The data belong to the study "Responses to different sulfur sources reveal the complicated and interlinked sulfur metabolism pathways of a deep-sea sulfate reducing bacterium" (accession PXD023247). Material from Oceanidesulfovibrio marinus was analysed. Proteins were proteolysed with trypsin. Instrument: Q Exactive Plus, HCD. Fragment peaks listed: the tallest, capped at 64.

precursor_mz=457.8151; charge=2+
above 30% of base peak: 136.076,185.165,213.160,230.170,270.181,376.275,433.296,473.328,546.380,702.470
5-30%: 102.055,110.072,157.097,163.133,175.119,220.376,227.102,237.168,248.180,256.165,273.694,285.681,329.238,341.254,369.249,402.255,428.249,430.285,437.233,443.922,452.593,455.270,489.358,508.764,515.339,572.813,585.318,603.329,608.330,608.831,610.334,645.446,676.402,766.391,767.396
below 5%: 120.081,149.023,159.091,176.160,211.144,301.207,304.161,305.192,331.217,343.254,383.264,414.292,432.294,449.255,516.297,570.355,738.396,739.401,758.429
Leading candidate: LVGVIGK(tmt)
Est. probability: 0.98
Theoretical neutral mass: 913.6163 Da; Precursor error: -0.8 ppm; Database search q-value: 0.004
What each peak is: 376.275 y1, 433.296 y2, 546.380 y3, 645.446 y4, 702.470 y5, 213.160 b2, 270.181 b3, 369.249 b4, 185.165 a2, 341.254 a4, 157.097 VG internal, 256.165 VGV internal, 230.170 whole tag